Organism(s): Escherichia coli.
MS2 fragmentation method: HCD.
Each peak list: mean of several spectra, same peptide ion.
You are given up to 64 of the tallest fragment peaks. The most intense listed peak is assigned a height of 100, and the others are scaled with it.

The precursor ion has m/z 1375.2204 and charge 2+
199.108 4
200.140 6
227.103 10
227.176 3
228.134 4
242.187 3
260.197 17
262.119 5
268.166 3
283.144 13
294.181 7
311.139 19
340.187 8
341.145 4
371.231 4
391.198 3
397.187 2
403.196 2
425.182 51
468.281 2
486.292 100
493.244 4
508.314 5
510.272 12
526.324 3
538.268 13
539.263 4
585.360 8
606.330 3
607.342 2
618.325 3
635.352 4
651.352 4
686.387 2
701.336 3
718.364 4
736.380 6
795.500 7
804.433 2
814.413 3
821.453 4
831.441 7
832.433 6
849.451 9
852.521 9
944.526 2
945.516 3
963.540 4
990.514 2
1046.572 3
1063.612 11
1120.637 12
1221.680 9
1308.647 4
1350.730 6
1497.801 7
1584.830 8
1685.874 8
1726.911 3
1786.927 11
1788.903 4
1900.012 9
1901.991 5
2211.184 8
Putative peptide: YFN[+0.9840]LPTILTTSFETGPNGPLVPELK [confident, 99%]
Intensity explained: 60%
Cleavages seen: 16 of 24
Protein: Probable hydrolase YcaC (ycaC, P21367)
Position in protein: 49-73
Taxon: Escherichia coli
Order not fixed by the main ion series: Y1-F2, N3-L4, P5-I7, P16-N17, P19-L20, P22-E23, L24-K25
Annotated peaks:
199.108 4 internal PT
200.140 6 ?
227.103 10 internal PE
227.176 3 internal IL
228.134 4 ?
242.187 3 y2-H2O
260.197 17 y2
262.119 5 ?
268.166 3 internal GPL
283.144 13 a2
294.181 7 ?
311.139 19 b2
340.187 8 internal PEL
341.145 4 ?
371.231 4 y3-H2O
391.198 3 ?
397.187 2 ?
403.196 2 ?
425.182 51 ?
468.281 2 y4-H2O
486.292 100 y4
493.244 4 ?
508.314 5 ?
510.272 12 ?
526.324 3 internal PTILT
538.268 13 ?
539.263 4 ?
585.360 8 y5
606.330 3 ?
607.342 2 ?
618.325 3 ?
635.352 4 ?
651.352 4 ?
686.387 2 ?
701.336 3 ?
718.364 4 ?
736.380 6 ?
795.500 7 y7
804.433 2 ?
814.413 3 ?
821.453 4 ?
831.441 7 ?
832.433 6 b7-H2O
849.451 9 ?
852.521 9 y8
944.526 2 ?
945.516 3 b8-H2O
963.540 4 ?
990.514 2 ?
1046.572 3 ?
1063.612 11 y10
1120.637 12 y11
1221.680 9 y12
1308.647 4 ?
1350.730 6 y13
1497.801 7 y14
1584.830 8 y15
1685.874 8 y16
1726.911 3 ?
1786.927 11 y17
1788.903 4 ?
1900.012 9 y18
1901.991 5 ?
2211.184 8 y21